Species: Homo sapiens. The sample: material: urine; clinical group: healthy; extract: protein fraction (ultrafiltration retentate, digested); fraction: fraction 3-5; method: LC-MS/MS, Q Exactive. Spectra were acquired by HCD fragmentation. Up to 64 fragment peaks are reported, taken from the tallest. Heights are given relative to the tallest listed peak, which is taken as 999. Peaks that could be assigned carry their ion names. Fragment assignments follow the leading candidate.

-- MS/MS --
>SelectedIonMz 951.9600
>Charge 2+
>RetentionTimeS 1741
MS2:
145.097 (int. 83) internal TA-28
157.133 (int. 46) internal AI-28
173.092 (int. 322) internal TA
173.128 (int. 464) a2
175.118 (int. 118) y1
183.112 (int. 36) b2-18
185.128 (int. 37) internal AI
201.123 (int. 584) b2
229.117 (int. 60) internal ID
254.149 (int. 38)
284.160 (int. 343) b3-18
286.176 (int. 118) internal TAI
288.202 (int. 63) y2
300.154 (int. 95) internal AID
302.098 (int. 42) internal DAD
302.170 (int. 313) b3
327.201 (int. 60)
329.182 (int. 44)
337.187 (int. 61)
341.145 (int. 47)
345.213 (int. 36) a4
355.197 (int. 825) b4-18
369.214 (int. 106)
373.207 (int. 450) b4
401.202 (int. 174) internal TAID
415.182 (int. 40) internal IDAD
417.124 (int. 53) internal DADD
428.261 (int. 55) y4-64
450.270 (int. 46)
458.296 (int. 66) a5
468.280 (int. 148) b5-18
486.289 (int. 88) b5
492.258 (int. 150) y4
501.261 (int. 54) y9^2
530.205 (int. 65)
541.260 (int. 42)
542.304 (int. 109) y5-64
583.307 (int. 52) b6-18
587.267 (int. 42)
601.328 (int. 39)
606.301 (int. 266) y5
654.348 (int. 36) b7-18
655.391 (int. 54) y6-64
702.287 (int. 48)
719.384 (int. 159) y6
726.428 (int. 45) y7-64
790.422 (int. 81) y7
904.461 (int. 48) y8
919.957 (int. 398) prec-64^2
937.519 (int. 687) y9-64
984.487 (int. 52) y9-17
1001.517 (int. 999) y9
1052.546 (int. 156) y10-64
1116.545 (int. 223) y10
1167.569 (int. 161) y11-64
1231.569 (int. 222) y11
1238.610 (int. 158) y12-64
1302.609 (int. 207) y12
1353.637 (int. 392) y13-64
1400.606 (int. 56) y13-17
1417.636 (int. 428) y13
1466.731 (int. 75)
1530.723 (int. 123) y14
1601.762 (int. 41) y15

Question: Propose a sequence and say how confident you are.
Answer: TVTAIDADDPNALNGM[+15.9949]LR - 0.90

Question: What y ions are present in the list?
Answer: y1, y2, y4, y5, y6, y7, y8, y9, y10, y11, y12, y13, y14 and y15.

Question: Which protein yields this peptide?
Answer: Cadherin-2 (CDH2, P19022), residues 288 to 305.

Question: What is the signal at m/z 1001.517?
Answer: m/z 1001.517: y9, the last 9 residues (PNALNGMLR), charge 1+.